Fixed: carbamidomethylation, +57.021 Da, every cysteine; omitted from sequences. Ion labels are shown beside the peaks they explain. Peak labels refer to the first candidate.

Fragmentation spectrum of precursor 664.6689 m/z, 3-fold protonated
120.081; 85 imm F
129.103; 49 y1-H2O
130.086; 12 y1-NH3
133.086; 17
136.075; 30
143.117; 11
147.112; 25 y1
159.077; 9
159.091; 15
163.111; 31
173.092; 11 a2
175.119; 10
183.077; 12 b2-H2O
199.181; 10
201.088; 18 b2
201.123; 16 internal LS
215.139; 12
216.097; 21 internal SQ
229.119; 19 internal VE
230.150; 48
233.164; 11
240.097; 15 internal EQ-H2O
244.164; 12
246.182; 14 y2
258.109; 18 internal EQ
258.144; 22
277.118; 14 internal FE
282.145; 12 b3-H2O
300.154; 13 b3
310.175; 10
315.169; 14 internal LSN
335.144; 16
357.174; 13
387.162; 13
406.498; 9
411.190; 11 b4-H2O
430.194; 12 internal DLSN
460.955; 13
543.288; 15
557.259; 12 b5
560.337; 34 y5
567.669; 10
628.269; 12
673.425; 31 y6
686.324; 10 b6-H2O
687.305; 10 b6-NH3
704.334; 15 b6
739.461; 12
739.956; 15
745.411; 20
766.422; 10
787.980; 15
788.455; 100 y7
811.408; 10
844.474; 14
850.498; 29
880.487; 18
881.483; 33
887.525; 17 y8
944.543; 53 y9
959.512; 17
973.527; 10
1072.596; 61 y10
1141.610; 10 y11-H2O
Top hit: EAVEQFESQGVDLSNIVK
Chance of being right: 99%
Also possible: nothing close
Protein match: Armadillo repeat-containing protein 6 (ARMC6, Q6NXE6)
Residues: 57-74

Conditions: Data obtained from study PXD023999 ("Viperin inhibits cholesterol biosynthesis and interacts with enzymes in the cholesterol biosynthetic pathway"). The sample under study is from Homo sapiens. Recorded for this sample: strain: HEK293T; material: cells; genotype: 3x-FLAG-viperin overexpression; treatment: anti-FLAG pull-down; extract: anti-FLAG immunoprecipitation. Peptides were produced with trypsin as the protease. For these measurements the instrument was Orbitrap Fusion and fragmentation was done by HCD.